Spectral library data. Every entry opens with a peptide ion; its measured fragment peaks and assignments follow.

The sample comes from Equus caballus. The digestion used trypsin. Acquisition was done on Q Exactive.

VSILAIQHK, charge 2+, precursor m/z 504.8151
129.102   100 "y1-H2O"
136.076   85
110.072   79 "Imm-H"
120.081   33
130.086   25 "y1-NH3"
284.172   24 "y2"
147.113   24 "y1"
187.144   19
173.128   17
596.352   16 "y5"
159.113   14 "a2"
709.435   12 "y6"
266.162   12 "y2-H2O"
187.108   11 "b2"
234.145   11
101.071   10 "Imm-Q"
141.102   10
102.055   10
201.124   10
175.119   10
282.181   9 "b3-H2O"
119.050   8
185.129   8
199.181   8
143.118   8
395.202   7 "y3-NH3"
169.097   7 "b2-H2O"
157.133   6
348.664   6
249.099   6
525.315   6 "y4"
394.221   5 "y3-H2O"
166.061   5
156.077   5
207.113   5
227.175   5
458.199   5
215.139   5
248.114   5
129.066   4
133.043   4
909.550   4 "y8"
310.177   4
225.099   4
298.212   4 "internal ILA"
452.251   4
381.213   4
218.150   4
422.198   4
235.108   4
267.109   4
237.134   4
467.185   4
216.134   4
412.230   4 "y3"
221.104   3
191.118   3
270.108   3
200.140   3
379.208   3 "internal IQH"
213.087   3
746.336   3
548.199   3
385.243   3 "internal SILA"
Posterior probability: 0.99

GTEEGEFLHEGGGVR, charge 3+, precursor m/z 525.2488
120.081   100 "Imm-F"
110.072   60 "Imm-H"
711.353   48 "y7"
574.295   43 "y6"
445.252   37 "y5"
131.082   36 "a2"
102.055   31 "Imm-E"
356.179   31 "y7^2+"
215.103   21
260.124   19 "a3"
187.071   19 "internal EG"
129.102   19
175.119   18 "y1"
231.098   16 "internal TE"
824.435   14 "y8"
644.360   14
113.071   13
141.066   12 "b2-H2O"
147.113   11
158.092   11 "y1-NH3"
130.086   10
101.071   10
241.082   9 "internal EE-H2O"
270.108   9 "b3-H2O"
334.140   9 "internal GEF"
243.098   9
316.113   8 "internal EEG"
129.066   8
288.119   8 "b3"
259.093   8 "internal EE"
971.507   7 "y9"
579.289   7 "y11^2+"
199.071   7
204.134   7
322.685   7
399.187   7
195.077   7
267.109   7 "internal HE"
298.103   7 "internal EEG-H2O"
187.108   7
501.241   7
242.114   6
634.805   6 "y12-H2O^2+"
141.102   6
186.124   6
213.087   6 "internal TE-H2O"
251.150   6 "internal LH"
687.377   6
314.182   5 "y3-NH3"
243.109   5
315.166   5
169.061   5 "internal EG-H2O"
225.088   5
130.050   5
246.181   5
332.193   5
476.271   5
277.118   5 "internal EF"
197.092   5
547.308   4
445.278   4
412.723   4 "y8^2+"
486.258   4 "y9^2+"
226.082   4
Posterior probability: 0.99